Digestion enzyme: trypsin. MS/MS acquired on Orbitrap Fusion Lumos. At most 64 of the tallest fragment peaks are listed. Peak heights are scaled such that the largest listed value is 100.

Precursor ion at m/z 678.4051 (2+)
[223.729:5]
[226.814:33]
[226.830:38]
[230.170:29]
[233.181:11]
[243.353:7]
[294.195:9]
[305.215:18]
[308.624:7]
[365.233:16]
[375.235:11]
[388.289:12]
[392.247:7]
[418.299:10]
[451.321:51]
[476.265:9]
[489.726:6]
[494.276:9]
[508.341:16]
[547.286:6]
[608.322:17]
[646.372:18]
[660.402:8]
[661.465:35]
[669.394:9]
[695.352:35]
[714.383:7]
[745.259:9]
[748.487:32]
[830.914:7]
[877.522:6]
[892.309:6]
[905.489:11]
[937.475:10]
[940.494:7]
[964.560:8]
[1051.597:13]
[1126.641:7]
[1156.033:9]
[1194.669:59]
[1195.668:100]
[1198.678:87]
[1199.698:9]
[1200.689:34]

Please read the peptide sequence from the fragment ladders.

The precursor m/z of 678.4051 at charge 2+ translates to a neutral mass of 1354.796 Da.

y series, C-terminal end first, starting from the mass of water plus a proton (19.018):
y1 451.321: +432.303 = K(+304.21)
y3 661.465: +210.144 = a gap that may be L/I + P (this step gives no order)
y4 748.487: +87.022 = S
y5 877.522: +129.035 = E
y6 964.560: +87.038 = S
Step from the last y ion to MH+: 391.24 = S with the terminal +304.21

The b ions, taken from the N-terminus, build up from a proton (1.007):
b1 392.247: +391.240 = S with the terminal +304.21
b3 608.322: +216.075 = a gap that may be C + L/I, or D + T, or E + S (this step gives no order)
b4 695.352: +87.030 = S
b6 905.489: +210.137 = a gap that may be L/I + P (this step gives no order)
Last b ion to MH+ minus water: 432.30 = K(+304.21)

So far the sequence reads (tmtpro)-SSES(210.137 Da)K(tmtpro), with masses in place of the unread parts.

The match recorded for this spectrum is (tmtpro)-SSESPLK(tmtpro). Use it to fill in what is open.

210.137 = PL (calculated 210.137)
Its calculated mass is 1354.795 Da, and the precursor gives 1354.796.

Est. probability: 0.98
Marked peaks: cleaved tag = 305.215 | b1 = 392.247 | y1 = 451.321 | b3 = 608.322 | y3 = 661.465 | p-H2O++ = 669.394 | b4 = 695.352 | y4 = 748.487 | y5 = 877.522 | b6 = 905.489 | y6 = 964.560